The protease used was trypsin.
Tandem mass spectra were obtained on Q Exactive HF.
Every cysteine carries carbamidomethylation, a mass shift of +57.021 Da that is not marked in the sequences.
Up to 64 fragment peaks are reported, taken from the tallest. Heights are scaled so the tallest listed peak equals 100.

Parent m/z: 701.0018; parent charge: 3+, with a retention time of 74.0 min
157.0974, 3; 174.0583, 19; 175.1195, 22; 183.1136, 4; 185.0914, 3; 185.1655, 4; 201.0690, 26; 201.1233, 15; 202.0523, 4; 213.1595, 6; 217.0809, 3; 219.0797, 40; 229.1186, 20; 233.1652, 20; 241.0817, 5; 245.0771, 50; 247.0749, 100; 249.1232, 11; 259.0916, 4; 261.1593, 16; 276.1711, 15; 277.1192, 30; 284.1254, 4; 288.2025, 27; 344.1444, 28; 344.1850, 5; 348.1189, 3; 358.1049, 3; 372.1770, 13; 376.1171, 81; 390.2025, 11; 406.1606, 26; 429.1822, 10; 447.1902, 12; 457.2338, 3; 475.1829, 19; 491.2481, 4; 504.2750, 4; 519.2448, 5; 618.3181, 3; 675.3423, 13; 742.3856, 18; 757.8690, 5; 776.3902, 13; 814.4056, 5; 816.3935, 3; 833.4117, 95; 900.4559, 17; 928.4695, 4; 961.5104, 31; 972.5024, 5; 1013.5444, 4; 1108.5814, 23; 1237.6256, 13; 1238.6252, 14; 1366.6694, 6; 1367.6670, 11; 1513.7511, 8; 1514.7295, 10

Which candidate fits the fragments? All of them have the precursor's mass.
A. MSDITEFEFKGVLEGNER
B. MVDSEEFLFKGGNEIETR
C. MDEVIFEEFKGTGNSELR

Final answer: C, MDEVIFEEFKGTGNSELR. Matching b and y ions: 3 for A, 2 for B and 15 for C.

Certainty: 0.99
What each peak is: y_1 (175.1195) | internal-VI-CO (185.1655) | internal-EV-CO (201.1233) | internal-VI (213.1595) | internal-SE (217.0809) | a_2 (219.0797) | internal-EV (229.1186) | internal-IF-CO (233.1652) | internal-EE-H2O (241.0817) | internal-DE (245.0771) | b_2 (247.0749) | internal-FE-CO (249.1232) | internal-EE (259.0916) | internal-IF (261.1593) | internal-FK (276.1711) | internal-FE (277.1192) | y_2 (288.2025) | internal-DEV (344.1444) | a_3 (348.1189) | b_3-H2O (358.1049) | b_3 (376.1171) | internal-IFE (390.2025) | internal-FEE (406.1606) | a_4 (447.1902) | b_4 (475.1829) | y_4 (504.2750) | internal-IFEE (519.2448) | y_5 (618.3181) | y_6 (675.3423) | y_7 (776.3902) | y_8-NH3 (816.3935) | y_8 (833.4117) | y_9 (961.5104) | y_10 (1108.5814) | y_11 (1237.6256) | y_11 M+1 (1238.6252) | y_12 (1366.6694) | y_13 (1513.7511)